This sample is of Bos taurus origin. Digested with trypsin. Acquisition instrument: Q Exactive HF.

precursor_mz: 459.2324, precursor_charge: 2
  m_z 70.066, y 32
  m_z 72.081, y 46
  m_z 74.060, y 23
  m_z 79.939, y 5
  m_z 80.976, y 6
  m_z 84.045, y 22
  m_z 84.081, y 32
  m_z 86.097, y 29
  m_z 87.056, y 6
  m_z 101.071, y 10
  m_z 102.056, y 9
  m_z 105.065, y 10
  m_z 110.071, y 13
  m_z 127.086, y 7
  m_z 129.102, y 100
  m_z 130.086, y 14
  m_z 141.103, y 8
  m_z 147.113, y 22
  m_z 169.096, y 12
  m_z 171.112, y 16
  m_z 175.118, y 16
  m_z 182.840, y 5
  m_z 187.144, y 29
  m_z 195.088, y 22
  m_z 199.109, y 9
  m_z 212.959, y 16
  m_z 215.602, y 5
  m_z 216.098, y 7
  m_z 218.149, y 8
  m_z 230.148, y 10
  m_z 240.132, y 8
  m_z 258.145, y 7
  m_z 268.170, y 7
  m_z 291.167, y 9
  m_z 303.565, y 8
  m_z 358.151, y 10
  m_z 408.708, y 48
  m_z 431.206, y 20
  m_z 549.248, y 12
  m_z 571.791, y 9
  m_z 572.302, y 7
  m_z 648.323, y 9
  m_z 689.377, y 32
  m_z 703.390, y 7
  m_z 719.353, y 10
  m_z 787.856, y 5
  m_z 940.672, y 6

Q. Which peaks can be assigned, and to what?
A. 147.113 (y1), 291.167 (y3), 549.248 (y5), 648.323 (y6), 719.353 (y7), 408.708 (y8^2), 199.109 (b2), 129.102 (y1-H2O), 130.086 (y1-NH3), 74.060 (a1), 171.112 (a2), 70.066 (Imm-P), 72.081 (Imm-V), 84.045 (Imm-E-H2O), 84.081 (Imm-K-NH3), 102.056 (Imm-E)

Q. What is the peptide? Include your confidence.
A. TPAVEESGK [0.99]

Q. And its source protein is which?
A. WASH complex subunit 2A (WASHC2A, F1MTG3), residues 754 to 762.

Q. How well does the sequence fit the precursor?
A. The theoretical value, m/z 459.2324, yields a relative error of +0.1 ppm.

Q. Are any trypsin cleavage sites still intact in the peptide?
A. Zero.

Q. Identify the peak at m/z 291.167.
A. That's y3 at m/z 291.167, in other words the last 3 residues (SGK), charge 1+.